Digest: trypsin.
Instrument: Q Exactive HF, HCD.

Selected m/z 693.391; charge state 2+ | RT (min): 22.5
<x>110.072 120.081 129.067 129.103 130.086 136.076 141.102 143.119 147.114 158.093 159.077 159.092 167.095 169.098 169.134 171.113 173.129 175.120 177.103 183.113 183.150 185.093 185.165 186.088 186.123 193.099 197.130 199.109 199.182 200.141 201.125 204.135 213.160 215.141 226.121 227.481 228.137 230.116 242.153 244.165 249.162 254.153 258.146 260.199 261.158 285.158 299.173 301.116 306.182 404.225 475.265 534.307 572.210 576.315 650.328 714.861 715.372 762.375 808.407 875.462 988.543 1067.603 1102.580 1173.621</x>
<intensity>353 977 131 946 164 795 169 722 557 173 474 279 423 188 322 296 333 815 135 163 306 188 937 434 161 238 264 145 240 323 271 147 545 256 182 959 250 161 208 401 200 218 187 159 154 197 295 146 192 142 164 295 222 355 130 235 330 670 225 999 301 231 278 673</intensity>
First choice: LVANLLE[Carbamidomethyl]TAGATR
Conf.: strong, 90%
Chemical formula: C59H104N18O20 | Share of listed intensity explained: 30% | Bond coverage: 9 of 12 | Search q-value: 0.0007 | Measured neutral mass: 1384.767 Da | Residues whose order the peaks leave open: L1-V2, G10-T12
Peak identities: 158.093 (y1-17), 175.120 (y1), 185.165 (a2), 213.160 (b2), 230.116 (internal TAG), 285.158 (internal VAN), 299.173 (internal ANL), 404.225 (y4), 475.265 (y5), 576.315 (y6), 762.375 (y7), 875.462 (y8), 988.543 (y9), 1102.580 (y10), 1173.621 (y11)